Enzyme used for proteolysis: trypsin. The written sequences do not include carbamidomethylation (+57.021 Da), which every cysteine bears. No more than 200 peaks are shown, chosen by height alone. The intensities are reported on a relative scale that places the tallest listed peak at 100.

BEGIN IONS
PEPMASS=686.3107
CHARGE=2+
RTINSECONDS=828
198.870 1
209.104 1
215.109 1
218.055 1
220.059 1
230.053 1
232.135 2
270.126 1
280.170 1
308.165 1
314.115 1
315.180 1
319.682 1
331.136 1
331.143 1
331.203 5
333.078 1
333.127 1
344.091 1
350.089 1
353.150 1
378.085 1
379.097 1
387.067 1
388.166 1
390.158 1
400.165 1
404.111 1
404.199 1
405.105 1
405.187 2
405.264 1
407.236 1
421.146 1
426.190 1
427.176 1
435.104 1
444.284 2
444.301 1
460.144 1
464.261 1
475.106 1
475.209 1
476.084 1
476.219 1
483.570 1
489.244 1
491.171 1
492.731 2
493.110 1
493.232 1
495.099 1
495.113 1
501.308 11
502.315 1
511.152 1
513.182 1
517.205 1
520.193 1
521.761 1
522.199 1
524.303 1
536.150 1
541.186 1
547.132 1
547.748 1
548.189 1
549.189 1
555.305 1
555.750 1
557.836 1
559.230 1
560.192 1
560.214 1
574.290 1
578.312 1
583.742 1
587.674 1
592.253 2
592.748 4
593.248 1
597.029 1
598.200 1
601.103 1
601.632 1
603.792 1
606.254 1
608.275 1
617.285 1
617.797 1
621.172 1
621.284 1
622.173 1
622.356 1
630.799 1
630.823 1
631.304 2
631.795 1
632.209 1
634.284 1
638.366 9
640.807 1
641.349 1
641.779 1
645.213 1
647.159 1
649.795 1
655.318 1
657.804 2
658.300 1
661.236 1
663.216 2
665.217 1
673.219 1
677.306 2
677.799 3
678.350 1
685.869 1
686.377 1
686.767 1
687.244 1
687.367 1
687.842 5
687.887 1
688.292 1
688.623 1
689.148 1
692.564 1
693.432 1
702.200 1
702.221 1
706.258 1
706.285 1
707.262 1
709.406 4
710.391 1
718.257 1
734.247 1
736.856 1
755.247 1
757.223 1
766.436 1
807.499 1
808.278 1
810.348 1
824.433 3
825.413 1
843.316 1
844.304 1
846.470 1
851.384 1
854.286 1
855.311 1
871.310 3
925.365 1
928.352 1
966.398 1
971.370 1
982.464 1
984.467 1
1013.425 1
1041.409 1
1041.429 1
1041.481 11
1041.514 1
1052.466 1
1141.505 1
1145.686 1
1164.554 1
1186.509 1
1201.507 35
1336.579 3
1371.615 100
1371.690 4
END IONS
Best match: GICGCDAHGIVGR
Conf.: 99%
Elemental formula: C54H90N20O18S2 | Calculated monoisotopic mass: 1370.6183 Da | Precursor mass error: -8.4 ppm | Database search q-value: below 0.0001 | Precursor neutral mass: 1370.607 Da | Order taken from the database: G12-R13
Interpreted peaks:
215.11	y_2-NH3+
218.06	internal CG
232.14	y_2+
319.68	y_6++
331.14	b_3+
331.20	y_3+
378.09	internal CGC
388.17	b_4+
404.20	y_8-NH3++
407.24	internal HGIV
444.28	y_4+
491.17	internal ICGC
492.73	y_9++
493.11	internal CGCD
493.23	y_9++ iso1
501.31	y_5+
502.32	y_5+ iso1
520.19	a_5+
548.19	b_5+
592.25	y_11-H2O++
592.75	y_11-NH3++
593.25	y_11-NH3++ iso1
638.37	y_6+
645.21	b_6-H2O+
657.80	y_12++
658.30	y_12++ iso1
663.22	b_6+
677.31	precursor-H2O++
677.80	precursor-NH3++
706.26	a_7+
709.41	y_7+
734.25	b_7+
824.43	y_8+
843.32	a_8+
871.31	b_8+
928.35	b_9+
984.47	y_9+
1013.43	a_10+
1041.43	b_10+
1041.48	y_10+
1201.51	y_11+
1371.62	precursor+